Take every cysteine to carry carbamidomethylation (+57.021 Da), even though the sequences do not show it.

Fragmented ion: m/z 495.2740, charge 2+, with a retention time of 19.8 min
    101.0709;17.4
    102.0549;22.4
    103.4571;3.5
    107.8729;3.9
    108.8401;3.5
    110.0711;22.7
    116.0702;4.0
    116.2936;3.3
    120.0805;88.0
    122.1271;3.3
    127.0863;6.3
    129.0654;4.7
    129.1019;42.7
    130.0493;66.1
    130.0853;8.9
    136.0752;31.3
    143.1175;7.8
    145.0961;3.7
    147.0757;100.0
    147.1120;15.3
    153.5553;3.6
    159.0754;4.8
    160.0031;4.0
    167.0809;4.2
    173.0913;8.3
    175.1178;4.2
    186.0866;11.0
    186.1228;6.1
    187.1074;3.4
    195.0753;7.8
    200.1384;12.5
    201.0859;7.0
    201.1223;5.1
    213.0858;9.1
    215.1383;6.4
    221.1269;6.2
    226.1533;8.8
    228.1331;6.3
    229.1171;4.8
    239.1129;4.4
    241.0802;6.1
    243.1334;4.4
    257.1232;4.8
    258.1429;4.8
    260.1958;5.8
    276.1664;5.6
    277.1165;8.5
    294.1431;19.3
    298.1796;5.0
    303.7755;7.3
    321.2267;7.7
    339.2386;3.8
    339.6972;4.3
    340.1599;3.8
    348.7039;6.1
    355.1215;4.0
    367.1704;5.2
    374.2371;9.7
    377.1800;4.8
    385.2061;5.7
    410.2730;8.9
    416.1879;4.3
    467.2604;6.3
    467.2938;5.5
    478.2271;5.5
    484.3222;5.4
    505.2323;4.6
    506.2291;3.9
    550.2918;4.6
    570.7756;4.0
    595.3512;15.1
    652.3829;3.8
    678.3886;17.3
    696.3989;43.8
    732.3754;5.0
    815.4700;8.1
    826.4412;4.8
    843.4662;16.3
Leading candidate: KPLAGQTFQ
P(correct): 0.99
Chemical formula: C45H72N12O13
Calculated mass: 988.5342 Da
Explained intensity: 56%
Bond coverage: 7 of 8
Source protein: Four and a half LIM domains protein 2-like (LOC116299766, A0A6P8IAU5)
Specificity: one end was not made by the enzyme
What each peak is: y1 at 147.0757 | y2 at 294.1431 | b2 at 226.1533 | b3 at 339.2386 | b4 at 410.2730 | b5 at 467.2938 | b6 at 595.3512 | b6 2+ at 298.1796 | b7 at 696.3989 | b7 2+ at 348.7039 | b8 at 843.4662 | y1-H2O at 129.0654 | y1-NH3 at 130.0493 | y2-NH3 at 277.1165 | y3-H2O at 377.1800 | y4-H2O at 505.2323 | b3-H2O at 321.2267 | b7-H2O at 678.3886 | b7-H2O 2+ at 339.6972 | b8-NH3 at 826.4412 | a8 at 815.4700 | internal-GQ at 186.0866 | internal-AGQ at 257.1232 | internal-PLAGQ at 467.2604 | immonium Q at 101.0709 | immonium F at 120.0805

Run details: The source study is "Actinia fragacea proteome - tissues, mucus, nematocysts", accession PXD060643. Source species: Actinia fragacea. Sample details: extract: SDT buffer protein extract, trypsin digest. Protease: trypsin. Fragmentation was carried out by HCD, with Q Exactive HF as the instrument.